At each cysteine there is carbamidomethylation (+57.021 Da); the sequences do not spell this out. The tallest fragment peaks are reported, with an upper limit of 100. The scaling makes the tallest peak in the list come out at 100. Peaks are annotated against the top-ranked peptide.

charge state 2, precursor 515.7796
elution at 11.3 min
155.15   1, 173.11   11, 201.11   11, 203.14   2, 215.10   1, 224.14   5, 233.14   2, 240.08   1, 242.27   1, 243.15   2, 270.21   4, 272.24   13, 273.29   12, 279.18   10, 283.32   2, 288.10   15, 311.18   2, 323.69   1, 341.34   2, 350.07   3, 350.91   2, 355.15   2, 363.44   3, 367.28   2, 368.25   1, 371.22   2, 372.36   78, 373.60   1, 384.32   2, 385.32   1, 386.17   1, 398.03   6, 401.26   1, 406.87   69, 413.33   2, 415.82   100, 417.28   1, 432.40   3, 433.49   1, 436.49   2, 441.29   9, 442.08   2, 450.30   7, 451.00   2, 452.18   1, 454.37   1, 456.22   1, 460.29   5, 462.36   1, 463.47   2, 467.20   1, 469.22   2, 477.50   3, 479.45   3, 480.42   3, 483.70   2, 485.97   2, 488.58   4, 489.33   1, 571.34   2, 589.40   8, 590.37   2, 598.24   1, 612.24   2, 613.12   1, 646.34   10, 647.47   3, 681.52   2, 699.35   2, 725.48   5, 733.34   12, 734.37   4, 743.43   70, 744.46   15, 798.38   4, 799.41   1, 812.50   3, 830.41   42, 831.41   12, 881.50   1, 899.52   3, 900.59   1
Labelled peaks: 460.29 [y4], 589.40 [y5 +E], 646.34 [y6 +G], 743.43 [y7 +P], 372.36 [y7²⁺], 830.41 [y8 +S], 415.82 [y8²⁺], 201.11 [b2 +SL], 288.10 [b3 +S], 798.38 [b8], 899.52 [b9 +T], 725.48 [y7-H2O], 812.50 [y8-H2O], 406.87 [y8-H2O²⁺], 270.21 [b3-H2O], 441.29 [b9-H2O²⁺], 173.11 [a2], 699.35 [a7], 590.37 [y5+i], 647.47 [y6+i], 744.46 [y7+i], 799.41 [b8+i], 831.41 [y8+i], 900.59 [b9+i]
Peptide candidates:
1. SLSPGERATL (confidence 0.99)
Modified residues: none; Elemental formula: C43H75N13O16; Calculated mass: 1029.5455 Da; Precursor error: -0.8 ppm; Bonds covered: 7 of 9; Precursor neutral mass: 1029.545 Da; Order taken from the database: S1-L2, R7-A8

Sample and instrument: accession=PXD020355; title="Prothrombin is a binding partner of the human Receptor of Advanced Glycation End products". Origin (species): Homo sapiens. Experimental condition: material: plasma; extract: pull-down eluate, SDS-PAGE gel band, trypsin and chymotrypsin in-gel digest; fraction: gel spot 18. Protease: chymotrypsin. How were the spectra acquired? On LTQ Orbitrap, using CID. Expect fragment mass errors of up to 0.5 m/z.